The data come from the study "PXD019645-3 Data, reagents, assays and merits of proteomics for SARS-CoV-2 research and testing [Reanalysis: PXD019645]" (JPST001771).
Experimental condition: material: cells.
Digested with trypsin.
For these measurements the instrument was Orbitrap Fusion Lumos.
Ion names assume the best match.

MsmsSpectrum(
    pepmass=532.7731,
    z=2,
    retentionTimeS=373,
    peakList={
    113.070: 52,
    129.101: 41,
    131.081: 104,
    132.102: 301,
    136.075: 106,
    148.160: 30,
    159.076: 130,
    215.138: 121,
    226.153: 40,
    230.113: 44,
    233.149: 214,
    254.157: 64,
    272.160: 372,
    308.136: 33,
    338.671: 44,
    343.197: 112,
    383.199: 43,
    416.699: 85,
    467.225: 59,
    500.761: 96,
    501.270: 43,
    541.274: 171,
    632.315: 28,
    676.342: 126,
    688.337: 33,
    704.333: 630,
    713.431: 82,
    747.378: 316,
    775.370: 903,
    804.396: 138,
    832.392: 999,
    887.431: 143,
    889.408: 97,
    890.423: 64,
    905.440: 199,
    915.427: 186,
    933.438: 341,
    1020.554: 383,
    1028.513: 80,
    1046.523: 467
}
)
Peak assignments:
y(1) 132.102
y(2) 233.149
b(2) 254.157
b(3) 383.199
b(5) 541.274
b(6) 704.333
b(7) 775.370
b(8) 832.392
b(8)²⁺ 416.699
b(9) 933.438
b(9)²⁺ 467.225
y(2)-H2O 215.138
y(3)-H2O 272.160
y(4)-H2O 343.197
y(9)-H2O 890.423
b(9)-H2O 915.427
a(6) 676.342
a(7) 747.378
a(8) 804.396
a(9) 905.440
int. GT-CO 131.081
int. GT 159.076
int. AGT 230.113
imm. Y 136.075
Proposed peptide: RPEGTYAGTL
Est. probability: 99%
Alternatives: none found
Mods: none
Share of listed intensity explained: 77%
Bonds covered: 7 of 9
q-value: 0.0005
Observed mass: 1063.532 Da